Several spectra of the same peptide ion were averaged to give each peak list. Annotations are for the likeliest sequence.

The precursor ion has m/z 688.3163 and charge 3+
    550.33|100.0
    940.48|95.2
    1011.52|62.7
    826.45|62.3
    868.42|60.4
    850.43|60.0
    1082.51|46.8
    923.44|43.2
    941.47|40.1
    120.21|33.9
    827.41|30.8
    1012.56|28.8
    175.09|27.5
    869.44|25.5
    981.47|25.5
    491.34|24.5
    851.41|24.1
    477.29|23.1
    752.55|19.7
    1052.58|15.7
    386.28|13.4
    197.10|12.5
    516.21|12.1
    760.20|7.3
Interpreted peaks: Imm-F (120.21), y1 (175.09), b2-NH3 (197.10), b9²⁺ (491.34), y5 (550.33), y7 (826.45), y7 isotope (827.41), b8-H2O (850.43), b8 (868.42), b8 isotope (869.44), y8-NH3 (923.44), y8 (940.48), y8 isotope (941.47), b9 (981.47), y9 (1011.52), y9 isotope (1012.56), b10 (1052.58), y10 (1082.51)
Peptide candidates:
1. GRS[Phospho]PAFTALAANFESSSNR, 0.85
Chemical formula: C84H132N27O32P
Calculated mass: 2061.9269 Da
Explained intensity: 89%
Bonds covered: 7 of 18
Order not fixed by the main ion series: G1-A8, F13-E14, S15-N18

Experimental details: The sample was prepared from Zea mays. Tandem mass spectra were obtained by HCD. Fragment m/z values are accurate only to about 0.5.